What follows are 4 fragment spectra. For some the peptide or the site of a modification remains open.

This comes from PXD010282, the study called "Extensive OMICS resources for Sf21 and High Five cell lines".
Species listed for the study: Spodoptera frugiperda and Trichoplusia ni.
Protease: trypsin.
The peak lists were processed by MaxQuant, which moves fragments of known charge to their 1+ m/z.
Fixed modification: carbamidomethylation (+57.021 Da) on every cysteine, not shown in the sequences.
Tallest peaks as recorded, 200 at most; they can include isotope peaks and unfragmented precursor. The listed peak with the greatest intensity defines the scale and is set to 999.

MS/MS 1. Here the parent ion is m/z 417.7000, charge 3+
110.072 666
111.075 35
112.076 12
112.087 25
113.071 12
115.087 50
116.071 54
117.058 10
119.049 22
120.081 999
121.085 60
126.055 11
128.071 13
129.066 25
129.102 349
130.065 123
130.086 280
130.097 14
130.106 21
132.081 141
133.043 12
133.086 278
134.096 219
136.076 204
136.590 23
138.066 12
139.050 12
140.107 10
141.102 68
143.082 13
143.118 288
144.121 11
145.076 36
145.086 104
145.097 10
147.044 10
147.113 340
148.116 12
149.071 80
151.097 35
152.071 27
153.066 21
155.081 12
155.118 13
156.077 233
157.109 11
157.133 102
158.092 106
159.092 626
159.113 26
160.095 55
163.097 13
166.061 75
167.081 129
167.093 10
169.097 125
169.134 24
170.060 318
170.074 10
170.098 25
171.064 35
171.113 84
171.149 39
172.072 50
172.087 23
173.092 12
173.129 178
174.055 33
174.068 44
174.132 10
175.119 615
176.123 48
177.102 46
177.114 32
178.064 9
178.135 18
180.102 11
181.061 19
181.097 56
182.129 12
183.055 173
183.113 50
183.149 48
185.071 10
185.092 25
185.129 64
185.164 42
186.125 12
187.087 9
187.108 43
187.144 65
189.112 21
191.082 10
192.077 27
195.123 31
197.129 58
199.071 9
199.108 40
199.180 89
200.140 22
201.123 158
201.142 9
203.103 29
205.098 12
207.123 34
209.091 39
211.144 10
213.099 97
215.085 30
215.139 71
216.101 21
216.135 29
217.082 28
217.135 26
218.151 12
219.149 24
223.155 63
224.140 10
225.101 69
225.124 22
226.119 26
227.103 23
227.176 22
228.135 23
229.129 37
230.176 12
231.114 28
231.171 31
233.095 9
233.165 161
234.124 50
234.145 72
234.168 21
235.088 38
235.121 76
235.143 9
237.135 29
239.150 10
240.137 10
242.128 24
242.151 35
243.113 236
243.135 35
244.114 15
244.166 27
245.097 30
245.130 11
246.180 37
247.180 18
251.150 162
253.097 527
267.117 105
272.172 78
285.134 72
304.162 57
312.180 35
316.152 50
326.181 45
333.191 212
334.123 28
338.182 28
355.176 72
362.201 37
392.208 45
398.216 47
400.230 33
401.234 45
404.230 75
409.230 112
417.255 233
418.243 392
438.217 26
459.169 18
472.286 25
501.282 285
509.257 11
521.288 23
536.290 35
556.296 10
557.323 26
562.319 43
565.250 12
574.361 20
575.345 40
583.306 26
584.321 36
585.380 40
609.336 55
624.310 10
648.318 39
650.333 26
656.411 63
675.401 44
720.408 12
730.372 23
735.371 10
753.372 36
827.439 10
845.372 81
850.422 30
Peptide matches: none found

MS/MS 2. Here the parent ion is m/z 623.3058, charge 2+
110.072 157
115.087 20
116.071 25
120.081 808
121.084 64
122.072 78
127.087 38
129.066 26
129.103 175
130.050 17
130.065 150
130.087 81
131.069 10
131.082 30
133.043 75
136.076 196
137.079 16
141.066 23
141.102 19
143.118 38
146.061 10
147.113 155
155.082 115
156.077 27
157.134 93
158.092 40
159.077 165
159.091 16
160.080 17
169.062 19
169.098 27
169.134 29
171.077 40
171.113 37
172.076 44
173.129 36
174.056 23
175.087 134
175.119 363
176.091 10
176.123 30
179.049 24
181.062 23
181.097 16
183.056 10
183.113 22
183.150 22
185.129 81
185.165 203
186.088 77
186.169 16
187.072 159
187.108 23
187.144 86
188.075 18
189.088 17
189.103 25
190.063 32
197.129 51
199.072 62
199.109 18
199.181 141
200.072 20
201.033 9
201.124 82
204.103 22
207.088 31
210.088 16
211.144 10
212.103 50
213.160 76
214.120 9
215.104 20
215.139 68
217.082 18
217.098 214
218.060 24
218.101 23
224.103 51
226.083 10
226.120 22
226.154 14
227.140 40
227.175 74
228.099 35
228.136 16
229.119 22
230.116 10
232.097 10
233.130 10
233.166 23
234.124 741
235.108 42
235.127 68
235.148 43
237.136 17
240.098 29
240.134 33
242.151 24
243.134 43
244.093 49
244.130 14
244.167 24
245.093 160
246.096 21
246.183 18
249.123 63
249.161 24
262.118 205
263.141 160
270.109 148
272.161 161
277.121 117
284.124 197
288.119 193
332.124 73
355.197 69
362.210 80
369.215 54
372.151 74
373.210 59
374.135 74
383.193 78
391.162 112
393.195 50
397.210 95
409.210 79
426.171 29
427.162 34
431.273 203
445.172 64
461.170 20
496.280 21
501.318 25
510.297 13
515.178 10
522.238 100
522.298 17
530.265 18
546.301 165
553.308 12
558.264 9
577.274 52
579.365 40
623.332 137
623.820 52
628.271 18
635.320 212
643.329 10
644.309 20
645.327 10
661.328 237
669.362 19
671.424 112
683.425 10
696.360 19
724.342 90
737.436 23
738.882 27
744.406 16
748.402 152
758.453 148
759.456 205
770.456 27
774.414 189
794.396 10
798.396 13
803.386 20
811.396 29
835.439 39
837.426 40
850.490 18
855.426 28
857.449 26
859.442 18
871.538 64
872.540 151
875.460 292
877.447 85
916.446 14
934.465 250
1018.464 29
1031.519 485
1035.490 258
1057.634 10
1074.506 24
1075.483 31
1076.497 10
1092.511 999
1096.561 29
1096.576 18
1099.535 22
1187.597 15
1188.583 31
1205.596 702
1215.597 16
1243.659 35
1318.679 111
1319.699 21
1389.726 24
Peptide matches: none found

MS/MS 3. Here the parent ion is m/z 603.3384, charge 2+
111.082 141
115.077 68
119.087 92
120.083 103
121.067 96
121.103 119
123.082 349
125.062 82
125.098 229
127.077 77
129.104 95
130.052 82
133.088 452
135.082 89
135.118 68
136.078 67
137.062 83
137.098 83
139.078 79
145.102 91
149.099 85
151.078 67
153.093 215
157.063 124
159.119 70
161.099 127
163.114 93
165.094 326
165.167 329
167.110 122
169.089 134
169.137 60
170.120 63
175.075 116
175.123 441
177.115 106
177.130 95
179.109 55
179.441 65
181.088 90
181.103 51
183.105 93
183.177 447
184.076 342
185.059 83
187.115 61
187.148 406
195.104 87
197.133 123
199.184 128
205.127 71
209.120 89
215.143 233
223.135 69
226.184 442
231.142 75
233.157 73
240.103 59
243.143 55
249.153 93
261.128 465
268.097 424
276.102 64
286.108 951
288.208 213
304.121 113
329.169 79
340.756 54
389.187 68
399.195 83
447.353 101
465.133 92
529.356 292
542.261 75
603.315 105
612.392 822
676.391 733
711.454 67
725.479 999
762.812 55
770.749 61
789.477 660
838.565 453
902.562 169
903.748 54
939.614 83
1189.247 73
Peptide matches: not identified

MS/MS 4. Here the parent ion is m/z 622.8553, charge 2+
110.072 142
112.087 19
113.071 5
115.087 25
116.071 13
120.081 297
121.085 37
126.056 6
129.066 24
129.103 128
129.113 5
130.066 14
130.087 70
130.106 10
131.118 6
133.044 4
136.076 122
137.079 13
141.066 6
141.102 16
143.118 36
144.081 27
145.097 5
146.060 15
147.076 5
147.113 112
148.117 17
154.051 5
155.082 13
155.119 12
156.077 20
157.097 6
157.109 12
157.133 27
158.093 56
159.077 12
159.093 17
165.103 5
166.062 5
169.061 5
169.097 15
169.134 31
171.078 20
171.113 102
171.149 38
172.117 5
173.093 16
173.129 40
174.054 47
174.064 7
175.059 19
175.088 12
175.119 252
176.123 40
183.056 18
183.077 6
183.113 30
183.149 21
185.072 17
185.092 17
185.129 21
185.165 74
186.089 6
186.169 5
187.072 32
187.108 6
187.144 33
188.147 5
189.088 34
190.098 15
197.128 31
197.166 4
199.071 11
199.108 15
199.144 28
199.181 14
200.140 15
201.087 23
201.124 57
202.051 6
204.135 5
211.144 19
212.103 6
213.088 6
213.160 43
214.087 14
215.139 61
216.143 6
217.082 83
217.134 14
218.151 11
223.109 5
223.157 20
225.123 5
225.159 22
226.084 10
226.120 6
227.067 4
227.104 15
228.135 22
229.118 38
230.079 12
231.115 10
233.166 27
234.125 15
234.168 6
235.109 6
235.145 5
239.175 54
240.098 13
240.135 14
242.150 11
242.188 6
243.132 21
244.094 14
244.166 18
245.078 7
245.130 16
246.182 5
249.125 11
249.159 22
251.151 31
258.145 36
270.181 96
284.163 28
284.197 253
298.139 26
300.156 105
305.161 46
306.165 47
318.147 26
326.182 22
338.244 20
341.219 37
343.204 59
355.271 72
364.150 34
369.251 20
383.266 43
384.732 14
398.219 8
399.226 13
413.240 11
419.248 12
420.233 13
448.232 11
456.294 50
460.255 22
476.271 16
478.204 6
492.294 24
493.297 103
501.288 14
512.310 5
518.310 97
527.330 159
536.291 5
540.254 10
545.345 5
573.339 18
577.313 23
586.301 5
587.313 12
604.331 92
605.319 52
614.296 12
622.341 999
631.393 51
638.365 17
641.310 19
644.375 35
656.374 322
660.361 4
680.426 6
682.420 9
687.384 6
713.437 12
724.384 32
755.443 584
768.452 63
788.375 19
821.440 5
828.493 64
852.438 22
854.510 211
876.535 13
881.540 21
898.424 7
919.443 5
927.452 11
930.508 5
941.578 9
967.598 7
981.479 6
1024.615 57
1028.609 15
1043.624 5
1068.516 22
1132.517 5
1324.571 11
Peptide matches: no reliable match